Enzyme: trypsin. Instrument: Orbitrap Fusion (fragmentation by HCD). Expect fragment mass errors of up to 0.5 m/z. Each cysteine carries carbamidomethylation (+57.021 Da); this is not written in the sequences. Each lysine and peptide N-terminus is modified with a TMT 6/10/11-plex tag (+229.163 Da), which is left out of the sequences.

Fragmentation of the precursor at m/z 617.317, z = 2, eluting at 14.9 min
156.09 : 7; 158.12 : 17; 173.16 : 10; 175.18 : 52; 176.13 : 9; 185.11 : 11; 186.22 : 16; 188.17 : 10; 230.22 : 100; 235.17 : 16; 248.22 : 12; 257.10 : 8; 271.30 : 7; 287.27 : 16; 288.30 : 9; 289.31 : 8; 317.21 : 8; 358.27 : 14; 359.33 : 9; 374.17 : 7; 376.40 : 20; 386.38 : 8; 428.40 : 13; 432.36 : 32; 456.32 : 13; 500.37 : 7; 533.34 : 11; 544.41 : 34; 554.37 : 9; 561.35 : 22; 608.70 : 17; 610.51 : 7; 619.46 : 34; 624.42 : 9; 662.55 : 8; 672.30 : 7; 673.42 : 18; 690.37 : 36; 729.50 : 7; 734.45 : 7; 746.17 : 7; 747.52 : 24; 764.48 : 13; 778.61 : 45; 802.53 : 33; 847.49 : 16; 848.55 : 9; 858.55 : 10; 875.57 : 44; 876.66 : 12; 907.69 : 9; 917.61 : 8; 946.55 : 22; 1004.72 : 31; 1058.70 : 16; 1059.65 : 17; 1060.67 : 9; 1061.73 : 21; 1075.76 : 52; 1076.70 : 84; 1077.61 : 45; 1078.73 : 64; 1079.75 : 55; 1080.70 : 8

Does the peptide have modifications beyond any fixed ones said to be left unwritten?
No modification to report.

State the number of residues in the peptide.
9 residues long.

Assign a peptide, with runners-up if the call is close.
SDEEGQALR
Certainty: almost certain

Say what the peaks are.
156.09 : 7 ?; 158.12 : 17 y1-NH3; 173.16 : 10 ?; 175.18 : 52 y1; 176.13 : 9 ?; 185.11 : 11 ?; 186.22 : 16 ?; 188.17 : 10 ?; 230.22 : 100 ?; 235.17 : 16 ?; 248.22 : 12 ?; 257.10 : 8 ?; 271.30 : 7 y2-NH3; 287.27 : 16 ?; 288.30 : 9 y2; 289.31 : 8 ?; 317.21 : 8 b1; 358.27 : 14 ?; 359.33 : 9 y3; 374.17 : 7 ?; 376.40 : 20 ?; 386.38 : 8 ?; 428.40 : 13 ?; 432.36 : 32 b2; 456.32 : 13 ?; 500.37 : 7 ?; 533.34 : 11 a3; 544.41 : 34 y5; 554.37 : 9 ?; 561.35 : 22 b3; 608.70 : 17 prec-H2O 2+; 610.51 : 7 ?; 619.46 : 34 ?; 624.42 : 9 ?; 662.55 : 8 ?; 672.30 : 7 b4-H2O; 673.42 : 18 y6; 690.37 : 36 b4; 729.50 : 7 b5-H2O; 734.45 : 7 ?; 746.17 : 7 ?; 747.52 : 24 b5; 764.48 : 13 ?; 778.61 : 45 ?; 802.53 : 33 y7; 847.49 : 16 a6; 848.55 : 9 ?; 858.55 : 10 b6-NH3; 875.57 : 44 b6; 876.66 : 12 b6 13C; 907.69 : 9 ?; 917.61 : 8 y8; 946.55 : 22 b7; 1004.72 : 31 ?; 1058.70 : 16 ?; 1059.65 : 17 b8; 1060.67 : 9 b8 13C; 1061.73 : 21 ?; 1075.76 : 52 ?; 1076.70 : 84 ?; 1077.61 : 45 ?; 1078.73 : 64 ?; 1079.75 : 55 ?; 1080.70 : 8 ?

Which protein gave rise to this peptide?
Ras-related protein Rab-17 (RAB17, Q9H0T7), residues 184 to 192.